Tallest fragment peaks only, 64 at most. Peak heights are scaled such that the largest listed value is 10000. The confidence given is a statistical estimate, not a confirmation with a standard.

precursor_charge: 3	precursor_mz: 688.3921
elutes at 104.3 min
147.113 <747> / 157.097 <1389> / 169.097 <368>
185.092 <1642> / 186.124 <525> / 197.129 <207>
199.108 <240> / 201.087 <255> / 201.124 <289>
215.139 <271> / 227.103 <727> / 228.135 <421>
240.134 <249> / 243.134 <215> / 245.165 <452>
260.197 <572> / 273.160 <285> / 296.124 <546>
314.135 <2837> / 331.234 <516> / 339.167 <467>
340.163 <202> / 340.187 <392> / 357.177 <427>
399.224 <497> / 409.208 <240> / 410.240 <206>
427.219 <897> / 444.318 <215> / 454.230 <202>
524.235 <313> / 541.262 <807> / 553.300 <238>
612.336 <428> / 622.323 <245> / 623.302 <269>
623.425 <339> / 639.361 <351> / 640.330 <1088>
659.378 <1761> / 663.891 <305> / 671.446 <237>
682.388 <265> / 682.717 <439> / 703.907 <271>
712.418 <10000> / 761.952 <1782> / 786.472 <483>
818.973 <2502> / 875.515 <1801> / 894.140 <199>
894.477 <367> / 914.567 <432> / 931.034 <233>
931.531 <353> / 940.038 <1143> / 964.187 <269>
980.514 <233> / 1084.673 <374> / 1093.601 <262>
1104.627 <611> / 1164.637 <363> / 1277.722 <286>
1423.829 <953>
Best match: SPELNVPGNAGLKDQVLALK
Probability correct: 0.99
Close rivals: none in contention
PTMs: none
Elemental formula: C91H155N25O29
Species: Drosophila melanogaster
Order not fixed by the main ion series: G8-A10, G11-L12, Q15-V16
Interpreted peaks:
712.418	y14²⁺
314.135	b3
818.973	y16²⁺
875.515	y17²⁺
761.952	y15²⁺
659.378	y19³⁺
185.092	b2
157.097	a2
940.038	y18²⁺
640.330	b6
1423.829	y14
427.219	b4
541.262	b5
147.113	y1
227.103	PE internal
260.197	y2
296.124	b3-H2O
331.234	y3
399.224	a4
786.472	y7
339.167	ELN-H2O internal
682.717	p-NH3³⁺
914.567	y8
612.336	a6
357.177	ELN internal
228.135	LN internal
340.187	PEL internal
1084.673	y10
931.531	y18-NH3²⁺
524.235	b5-NH3
663.891	y13²⁺
215.139	EL-CO internal
703.907	y14-NH3²⁺
623.302	b6-NH3
682.388	p-H2O³⁺
622.323	b6-H2O
199.108	PE-CO internal
409.208	b4-H2O
553.300	PELNV internal
671.446	y6
931.034	y18-H2O²⁺
243.134	EL internal
444.318	y4
197.129	VP internal
454.230	PELN internal
340.163	PGNA internal

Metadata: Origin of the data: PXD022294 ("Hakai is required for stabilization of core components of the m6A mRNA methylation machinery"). Source species: Drosophila melanogaster. The proteins were cleaved with trypsin. Peptides were fragmented with HCD and the spectra were recorded on Q Exactive Plus.